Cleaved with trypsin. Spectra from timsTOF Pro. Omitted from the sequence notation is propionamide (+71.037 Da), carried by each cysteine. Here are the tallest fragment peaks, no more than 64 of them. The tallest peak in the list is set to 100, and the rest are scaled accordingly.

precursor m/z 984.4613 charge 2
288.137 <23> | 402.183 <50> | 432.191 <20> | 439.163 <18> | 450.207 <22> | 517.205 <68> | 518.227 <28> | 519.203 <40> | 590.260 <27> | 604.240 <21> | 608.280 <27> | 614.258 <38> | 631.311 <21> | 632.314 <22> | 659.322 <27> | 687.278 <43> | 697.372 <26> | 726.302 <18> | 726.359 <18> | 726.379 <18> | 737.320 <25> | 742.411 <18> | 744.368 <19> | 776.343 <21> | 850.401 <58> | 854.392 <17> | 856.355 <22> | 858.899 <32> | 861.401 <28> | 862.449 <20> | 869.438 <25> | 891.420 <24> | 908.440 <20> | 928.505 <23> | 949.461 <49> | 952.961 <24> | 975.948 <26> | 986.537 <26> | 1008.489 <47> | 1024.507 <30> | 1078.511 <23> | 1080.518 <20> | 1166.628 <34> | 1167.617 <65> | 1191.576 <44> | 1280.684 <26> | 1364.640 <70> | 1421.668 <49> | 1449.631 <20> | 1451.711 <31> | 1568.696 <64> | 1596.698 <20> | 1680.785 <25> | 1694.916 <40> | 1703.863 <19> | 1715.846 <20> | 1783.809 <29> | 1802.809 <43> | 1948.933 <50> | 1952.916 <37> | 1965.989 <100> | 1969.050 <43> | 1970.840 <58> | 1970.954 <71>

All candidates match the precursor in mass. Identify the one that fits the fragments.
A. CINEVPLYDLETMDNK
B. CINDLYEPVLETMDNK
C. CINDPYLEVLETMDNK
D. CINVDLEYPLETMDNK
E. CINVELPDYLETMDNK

C, that is, CINDPYLEVLETMDNK. Matched b and y ions per candidate: 6 for A, 10 for B, 13 for C, 6 for D and 6 for E.

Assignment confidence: confident
What each peak is:
288.137,b2
402.183,b3
517.205,b4
590.260,y5-H2O
608.280,y5
614.258,b5
726.359,y12(2+)
737.320,y6
850.401,y7
949.461,y8
975.948,parent-NH3(2+)
1078.511,y9
1191.576,y10
1451.711,y12
1680.785,y14
Further peaks fit a co-eluting peptide: SGEPFIILSGGLSYDTVGR, 2+, precursor 984.51. Ions: b5 518.227, b6 631.311, y10 1024.507, y16 1694.916